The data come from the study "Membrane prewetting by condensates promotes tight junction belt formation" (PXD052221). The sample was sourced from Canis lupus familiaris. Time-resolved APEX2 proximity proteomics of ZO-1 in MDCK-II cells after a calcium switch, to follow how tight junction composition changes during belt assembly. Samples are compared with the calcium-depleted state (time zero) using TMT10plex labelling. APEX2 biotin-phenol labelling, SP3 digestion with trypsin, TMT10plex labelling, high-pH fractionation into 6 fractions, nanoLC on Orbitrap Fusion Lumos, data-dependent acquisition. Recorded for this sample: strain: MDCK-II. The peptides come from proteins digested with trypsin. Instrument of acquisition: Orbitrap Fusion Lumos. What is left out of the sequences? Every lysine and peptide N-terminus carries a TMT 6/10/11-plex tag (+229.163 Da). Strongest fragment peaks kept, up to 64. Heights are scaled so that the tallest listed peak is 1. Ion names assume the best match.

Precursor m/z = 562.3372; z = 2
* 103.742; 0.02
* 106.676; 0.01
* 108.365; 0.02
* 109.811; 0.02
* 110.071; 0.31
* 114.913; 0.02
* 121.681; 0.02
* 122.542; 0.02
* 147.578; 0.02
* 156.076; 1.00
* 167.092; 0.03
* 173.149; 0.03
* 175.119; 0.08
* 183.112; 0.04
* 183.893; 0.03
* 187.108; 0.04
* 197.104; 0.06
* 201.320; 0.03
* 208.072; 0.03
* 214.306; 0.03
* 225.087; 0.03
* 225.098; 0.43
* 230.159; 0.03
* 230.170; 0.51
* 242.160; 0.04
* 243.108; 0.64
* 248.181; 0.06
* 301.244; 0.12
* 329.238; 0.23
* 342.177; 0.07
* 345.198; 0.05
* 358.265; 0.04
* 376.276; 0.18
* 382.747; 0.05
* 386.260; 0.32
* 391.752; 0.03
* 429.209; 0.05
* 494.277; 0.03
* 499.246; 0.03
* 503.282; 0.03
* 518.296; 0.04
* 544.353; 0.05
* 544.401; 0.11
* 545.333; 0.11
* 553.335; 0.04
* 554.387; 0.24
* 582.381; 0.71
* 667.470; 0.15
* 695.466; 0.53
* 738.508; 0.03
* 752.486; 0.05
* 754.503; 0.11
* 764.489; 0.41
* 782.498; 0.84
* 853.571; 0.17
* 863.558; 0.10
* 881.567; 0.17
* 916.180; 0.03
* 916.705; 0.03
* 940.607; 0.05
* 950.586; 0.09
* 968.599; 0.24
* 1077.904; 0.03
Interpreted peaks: {"y1 +H": 156.076, "y2 +S": 243.108, "y3 +V": 342.177, "y4 +S": 429.209, "b1 +V": 329.238, "b2 +G": 386.260, "b4 +PV": 582.381, "b5 +L": 695.466, "b6 +S": 782.498, "b7 +V": 881.567, "b8 +S": 968.599, "y2-18": 225.098, "b6-18": 764.489, "b7-18": 863.558, "b8-18": 950.586, "a1": 301.244, "a2": 358.265, "a4": 554.387, "a5": 667.470, "a6": 754.503, "a7": 853.571, "a8": 940.607, "precursor-18(2+)": 553.335, "internal SV": 187.108, "H immonium": 110.071, "intact tag": 230.170}
Peptide matches:
1) VGPVLSVSH | 99%
PTMs: only the fixed ones
Molecular formula: C48[13C]4H87N12[15N]O14
Theoretical neutral mass: 1122.6600 Da
Precursor error: -0.1 ppm
Matched intensity: 83%
Neutral mass: 1122.660 Da